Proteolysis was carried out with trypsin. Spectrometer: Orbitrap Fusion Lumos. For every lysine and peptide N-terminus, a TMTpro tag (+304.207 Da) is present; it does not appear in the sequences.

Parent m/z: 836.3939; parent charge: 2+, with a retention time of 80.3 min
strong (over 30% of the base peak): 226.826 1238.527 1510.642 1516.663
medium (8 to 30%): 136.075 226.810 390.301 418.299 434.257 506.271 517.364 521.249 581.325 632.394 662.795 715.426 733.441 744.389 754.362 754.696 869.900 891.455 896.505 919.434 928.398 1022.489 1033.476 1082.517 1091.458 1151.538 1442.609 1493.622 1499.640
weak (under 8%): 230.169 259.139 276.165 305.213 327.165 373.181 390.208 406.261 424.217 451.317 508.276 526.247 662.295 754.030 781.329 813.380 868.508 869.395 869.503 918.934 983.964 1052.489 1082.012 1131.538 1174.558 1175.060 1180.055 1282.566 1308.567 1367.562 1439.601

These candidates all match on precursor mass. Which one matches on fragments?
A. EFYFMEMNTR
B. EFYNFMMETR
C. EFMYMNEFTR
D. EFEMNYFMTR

Answer: A (EFYFMEMNTR). b and y ions matched to peaks: 14 for A, 7 for B, 5 for C and 5 for D.

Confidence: 99%
Peak identities: Y immonium at 136.075; y2-NH3 at 259.139; y2 at 276.165; whole tag at 305.213; y3-NH3 at 373.181; y3 at 390.208; a1 at 406.261; b1 at 434.257; y4 at 521.249; b2 at 581.325; b3 at 744.389; y6 at 781.329; b4 at 891.455; y7 at 928.398; b5 at 1022.489; y8 at 1091.458; b6 at 1151.538; y9 at 1238.527; b7 at 1282.566
Probable co-eluting peptide: LVDTYPSPPTQVNWLGTDESGRDVMTR, 4+, precursor 835.42. Ions: y4 at 506.271; b2 at 517.364; b3 at 632.394; b4 at 733.441; b5 at 896.505